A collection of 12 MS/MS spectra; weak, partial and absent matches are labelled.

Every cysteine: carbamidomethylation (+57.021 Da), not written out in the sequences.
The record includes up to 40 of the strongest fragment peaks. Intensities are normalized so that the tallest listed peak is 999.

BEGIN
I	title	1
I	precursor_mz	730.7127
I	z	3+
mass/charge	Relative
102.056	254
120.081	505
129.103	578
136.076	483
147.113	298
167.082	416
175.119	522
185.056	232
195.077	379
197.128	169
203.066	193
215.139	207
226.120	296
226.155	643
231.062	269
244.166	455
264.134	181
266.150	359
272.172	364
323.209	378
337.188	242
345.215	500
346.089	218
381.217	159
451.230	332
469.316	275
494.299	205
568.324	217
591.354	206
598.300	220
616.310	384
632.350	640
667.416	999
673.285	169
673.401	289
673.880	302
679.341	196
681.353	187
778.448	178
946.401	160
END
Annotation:
y1 +K 147.113
y3 +PT 345.215
y6 +PPK 667.416
y1-H2O 129.103
y7-H2O 778.448
imm E 102.056
Proposed peptide: SS(ph)PPPSVIPPAANVEPPKPTK
Match confidence: 0.30
Other candidates: SSPPPS(ph)VIPPAANVEPPKPTK 0.15; S(ph)SPPPSVIPPAANVEPPKPTK 0.10

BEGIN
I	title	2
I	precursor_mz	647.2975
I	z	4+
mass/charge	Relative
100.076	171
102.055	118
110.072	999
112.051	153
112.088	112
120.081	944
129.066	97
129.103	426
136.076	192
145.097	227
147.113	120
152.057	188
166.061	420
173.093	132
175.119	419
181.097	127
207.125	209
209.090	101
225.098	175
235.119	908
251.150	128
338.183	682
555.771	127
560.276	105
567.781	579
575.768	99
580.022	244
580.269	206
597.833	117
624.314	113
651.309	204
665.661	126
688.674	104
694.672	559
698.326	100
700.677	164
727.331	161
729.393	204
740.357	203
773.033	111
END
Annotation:
y1 +R 175.119
y2 +Y 338.183
y5 +PSE 651.309
y9²⁺ 567.781
y17³⁺ 698.326
y18³⁺ +S 727.331
b2 +AT 173.093
a2 145.097
int PH-CO 207.125
int HS 225.098
int PH 235.119
imm E 102.055
imm H 110.072
imm R-NH3 112.088
imm F 120.081
imm Y 136.076
Proposed peptide: ATPHSSSSFNLRS(ph)PTREPSEYR
Match confidence: 0.45
Other candidates: ATPHS(ph)SSSFNLRSPTREPSEYR 0.10; ATPHSS(ph)SSFNLRSPTREPSEYR 0.10; ATPHSSS(ph)SFNLRSPTREPSEYR 0.10

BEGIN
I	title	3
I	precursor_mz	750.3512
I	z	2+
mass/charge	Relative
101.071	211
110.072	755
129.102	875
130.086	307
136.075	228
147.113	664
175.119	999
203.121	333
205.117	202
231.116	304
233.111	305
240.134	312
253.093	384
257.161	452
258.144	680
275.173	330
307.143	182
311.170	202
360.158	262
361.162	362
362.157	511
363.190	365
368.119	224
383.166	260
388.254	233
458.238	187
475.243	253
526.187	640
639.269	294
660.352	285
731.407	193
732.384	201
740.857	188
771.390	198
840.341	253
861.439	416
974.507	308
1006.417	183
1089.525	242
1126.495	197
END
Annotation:
y1 +K 147.113
y3 +SE 363.190
y6 +PSL 660.352
y9 +GGS 861.439
y10 +L 974.507
y11 +D 1089.525
b5 526.187
b6 +L 639.269
b9 +GGS 840.341
y1-H2O 129.102
y1-NH3 130.086
y2-H2O 258.144
b11-H2O 1006.417
int DHD 368.119
imm H 110.072
Proposed peptide: SADHDLGGSPSLSEK
Match confidence: 0.90
Other candidates: none found
Elemental formula: C61H98N18O26 | Precursor mass error: -1.4 ppm | Cleavages seen: 6 of 14

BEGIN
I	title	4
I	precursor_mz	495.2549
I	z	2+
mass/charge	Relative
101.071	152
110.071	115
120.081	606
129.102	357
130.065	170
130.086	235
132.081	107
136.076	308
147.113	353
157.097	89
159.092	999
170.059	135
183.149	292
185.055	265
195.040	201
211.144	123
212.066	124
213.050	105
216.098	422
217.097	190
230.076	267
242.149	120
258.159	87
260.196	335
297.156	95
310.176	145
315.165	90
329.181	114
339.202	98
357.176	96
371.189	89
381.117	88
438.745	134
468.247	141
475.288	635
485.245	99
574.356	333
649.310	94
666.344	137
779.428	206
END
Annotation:
y1 +K 147.113
y2 +L 260.196
y4 +SQ 475.288
y5 +V 574.356
b2 +DN 230.076
y1-H2O 129.102
y1-NH3 130.086
b2-H2O 212.066
b2-NH3 213.050
int VSQ-H2O 297.156
int VSQ 315.165
int SQL 329.181
imm Q 101.071
imm W 159.092
Proposed peptide: DNWVSQLK
Match confidence: 0.99
Other candidates: none found
Elemental formula: C44H68N12O14 | Precursor mass error: -2.6 ppm | Cleavages seen: 5 of 7

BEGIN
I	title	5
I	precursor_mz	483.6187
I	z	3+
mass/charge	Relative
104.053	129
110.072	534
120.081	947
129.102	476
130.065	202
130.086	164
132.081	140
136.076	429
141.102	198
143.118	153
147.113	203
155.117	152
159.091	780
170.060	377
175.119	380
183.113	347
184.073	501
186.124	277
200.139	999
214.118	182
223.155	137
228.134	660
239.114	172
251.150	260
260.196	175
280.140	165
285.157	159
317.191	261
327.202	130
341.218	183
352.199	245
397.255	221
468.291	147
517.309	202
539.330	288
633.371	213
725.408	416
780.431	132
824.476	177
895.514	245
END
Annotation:
y1 +K 147.113
y2 +L 260.196
y3 +H 397.255
y4 +A 468.291
y5 +A 539.330
y6 +W 725.408
y7 +V 824.476
y8 +A 895.514
b2 +NL 228.134
b3 +I 341.218
y1-H2O 129.102
y1-NH3 130.086
a2 200.139
int NV-CO 186.124
int NV 214.118
int HL-CO 223.155
int HL 251.150
int AAH 280.140
int NVA 285.157
int INV 327.202
imm H 110.072
imm W 159.091
Proposed peptide: NLINVAVWAAHLK
Match confidence: 0.99
Other candidates: none found
Elemental formula: C68H109N19O16 | Precursor mass error: +3.0 ppm | Cleavages seen: 10 of 12

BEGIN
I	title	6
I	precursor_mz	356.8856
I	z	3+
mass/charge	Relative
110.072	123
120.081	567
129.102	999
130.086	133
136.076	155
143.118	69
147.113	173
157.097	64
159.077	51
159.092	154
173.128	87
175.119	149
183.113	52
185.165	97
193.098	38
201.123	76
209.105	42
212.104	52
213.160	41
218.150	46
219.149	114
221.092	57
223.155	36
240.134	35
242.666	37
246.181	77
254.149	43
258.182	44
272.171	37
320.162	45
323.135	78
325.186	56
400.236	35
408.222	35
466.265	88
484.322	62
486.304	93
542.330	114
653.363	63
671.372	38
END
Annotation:
y1 +K 147.113
y2 +A 218.150
y5 +PNL 542.330
y6 +E 671.372
y7²⁺ +K 400.236
b2 +GV 157.097
y1-NH3 130.086
y2-NH3 201.123
y6-H2O 653.363
a2 129.102
int PNL 325.186
Proposed peptide: GVIKEPNLAK
Match confidence: 0.99
Other candidates: none found
Elemental formula: C48H85N13O14 | Precursor mass error: +1.0 ppm | Cleavages seen: 6 of 9

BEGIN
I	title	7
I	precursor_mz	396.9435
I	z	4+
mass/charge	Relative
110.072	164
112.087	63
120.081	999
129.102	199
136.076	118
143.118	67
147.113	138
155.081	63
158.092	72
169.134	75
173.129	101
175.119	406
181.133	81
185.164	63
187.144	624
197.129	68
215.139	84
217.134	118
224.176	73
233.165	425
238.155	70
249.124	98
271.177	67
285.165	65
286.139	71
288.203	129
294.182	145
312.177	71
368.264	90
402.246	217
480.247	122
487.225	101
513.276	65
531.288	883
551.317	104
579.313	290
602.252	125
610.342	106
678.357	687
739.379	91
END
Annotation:
y1 +R 175.119
y2 +H 312.177
y5 +NAL 610.342
y6 +E 739.379
b2 +RQ 285.165
b4 +SD 487.225
b5 +D 602.252
y1-NH3 158.092
imm H 110.072
imm R-NH3 112.087
imm F 120.081
Proposed peptide: RQSDDPFENALHR
Match confidence: 0.99
Other candidates: none found
Elemental formula: C66H101N23O23 | Precursor mass error: +0.5 ppm | Cleavages seen: 7 of 12

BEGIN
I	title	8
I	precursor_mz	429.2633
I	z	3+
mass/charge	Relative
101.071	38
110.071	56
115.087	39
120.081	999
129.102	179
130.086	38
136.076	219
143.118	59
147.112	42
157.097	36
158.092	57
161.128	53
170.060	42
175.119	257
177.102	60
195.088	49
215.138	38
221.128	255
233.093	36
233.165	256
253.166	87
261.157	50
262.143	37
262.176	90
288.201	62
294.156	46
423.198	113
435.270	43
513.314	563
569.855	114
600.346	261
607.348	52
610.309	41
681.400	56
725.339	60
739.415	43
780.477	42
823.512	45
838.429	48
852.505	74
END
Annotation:
y1 +R 175.119
y6 600.346
y8²⁺ +LR 435.270
y10²⁺ +GV 513.314
y11²⁺ +L 569.855
b2 +FL 261.157
y1-NH3 158.092
y7-NH3 739.415
b8-H2O 852.505
a2 233.165
int GV-CO 129.102
int GV 157.097
imm F 120.081
Proposed peptide: FLGVLRPSAVAR
Match confidence: 0.90
Other candidates: none found
Elemental formula: C59H100N18O14 | Precursor mass error: +1.1 ppm | Cleavages seen: 5 of 11

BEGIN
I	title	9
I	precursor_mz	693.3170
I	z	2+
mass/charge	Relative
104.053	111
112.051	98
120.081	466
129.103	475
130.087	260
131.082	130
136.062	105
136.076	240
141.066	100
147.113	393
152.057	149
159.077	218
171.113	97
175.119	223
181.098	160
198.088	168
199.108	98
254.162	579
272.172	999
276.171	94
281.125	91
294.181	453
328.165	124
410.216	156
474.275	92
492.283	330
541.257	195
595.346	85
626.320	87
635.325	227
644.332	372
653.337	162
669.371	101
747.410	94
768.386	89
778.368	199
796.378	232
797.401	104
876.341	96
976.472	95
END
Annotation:
y1 +K 147.113
y2 +F 294.181
y4 +PT 492.283
y7 +PGT 747.410
b2 +RP 254.162
y1-H2O 129.103
y1-NH3 130.087
y2-H2O 276.171
y4-H2O 474.275
b4-H3PO4 410.216
b5-H3PO4 541.257
b8-H3PO4 796.378
b8-H2O 876.341
prec-H3PO4²⁺ 644.332
int GT-CO 131.082
int GT-H2O 141.066
int GT 159.077
int TP-CO 171.113
int TP-H2O 181.098
int TP 199.108
imm M 104.053
imm F 120.081
Proposed peptide: RPSS(ph)MPGTPTFK
Match confidence: 0.55
Other candidates: RPS(ph)SMPGTPTFK 0.40

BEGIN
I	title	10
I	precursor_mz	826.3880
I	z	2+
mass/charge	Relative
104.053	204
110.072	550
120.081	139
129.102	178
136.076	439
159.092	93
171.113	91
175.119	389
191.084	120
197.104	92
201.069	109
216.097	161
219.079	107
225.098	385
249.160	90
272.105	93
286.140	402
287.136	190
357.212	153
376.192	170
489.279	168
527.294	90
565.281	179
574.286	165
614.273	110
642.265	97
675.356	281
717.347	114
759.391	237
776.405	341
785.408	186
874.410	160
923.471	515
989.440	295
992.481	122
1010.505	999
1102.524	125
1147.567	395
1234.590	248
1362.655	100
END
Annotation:
y1 +R 175.119
y3 +NS 376.192
y4 +L 489.279
y5 +W 675.356
y6 +T 776.405
y7 +F 923.471
y8 +S 1010.505
y9 +H 1147.567
y9²⁺ 574.286
y10 +S 1234.590
y12 +GA 1362.655
y13²⁺ +A 717.347
b2 +MS 219.079
b7 642.265
y9-H2O²⁺ 565.281
b2-H2O 201.069
b3-H2O 272.105
a2 191.084
a7 614.273
int SH-CO 197.104
int SAG 216.097
int SH 225.098
int SAGA 287.136
imm M 104.053
imm H 110.072
imm F 120.081
imm W 159.092
Proposed peptide: MSAGASHSFTWLNSR
Match confidence: 0.99
Other candidates: none found
Elemental formula: C71H106N22O22S | Precursor mass error: +2.5 ppm | Cleavages seen: 11 of 14

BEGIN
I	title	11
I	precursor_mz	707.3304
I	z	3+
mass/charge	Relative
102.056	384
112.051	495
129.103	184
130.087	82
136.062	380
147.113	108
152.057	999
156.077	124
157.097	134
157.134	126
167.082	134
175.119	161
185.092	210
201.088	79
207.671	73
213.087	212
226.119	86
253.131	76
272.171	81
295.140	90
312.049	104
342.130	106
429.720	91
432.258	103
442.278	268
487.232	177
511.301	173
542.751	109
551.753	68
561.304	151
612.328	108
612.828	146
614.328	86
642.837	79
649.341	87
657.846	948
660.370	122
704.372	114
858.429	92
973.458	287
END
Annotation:
y1 +R 175.119
y4 +PLG 442.278
b3 +AGP 226.119
y5-H3PO4 511.301
y13-H3PO4²⁺ 612.328
y15-H3PO4²⁺ 704.372
b4-H2O 295.140
y13-H3PO4²⁺ iso1 612.828
Proposed peptide: AGPSSSGAPSPTNGGSAKS(ph)PLGR
Match confidence: 0.90
Other candidates: none found
Elemental formula: C83H139N28O35P | Precursor mass error: -0.1 ppm | Cleavages seen: 3 of 22

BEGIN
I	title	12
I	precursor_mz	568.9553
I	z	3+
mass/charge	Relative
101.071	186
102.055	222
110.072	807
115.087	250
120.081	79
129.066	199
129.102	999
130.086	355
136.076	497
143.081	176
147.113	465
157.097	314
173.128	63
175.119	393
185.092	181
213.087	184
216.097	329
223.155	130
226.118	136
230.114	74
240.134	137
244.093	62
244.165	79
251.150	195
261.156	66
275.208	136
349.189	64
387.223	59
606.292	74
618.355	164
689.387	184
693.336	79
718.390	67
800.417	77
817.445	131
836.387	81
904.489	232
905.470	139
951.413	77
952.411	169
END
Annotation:
y1 +K 147.113
y2 +K 275.208
y5 +SQQ 618.355
y6 +A 689.387
y7 +Q 817.445
y8 +S 904.489
b2 +TN 216.097
y1-H2O 129.102
y1-NH3 130.086
y7-NH3 800.417
imm Q 101.071
imm E 102.055
Proposed peptide: TNTQNELSQASQQKK
Match confidence: 0.99
Other candidates: none found
Elemental formula: C68H117N23O28 | Precursor mass error: +0.1 ppm | Cleavages seen: 7 of 14

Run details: The sample material stems from Neurospora crassa. Cleavage enzyme: trypsin. The experiment used Q Exactive as its mass spectrometer.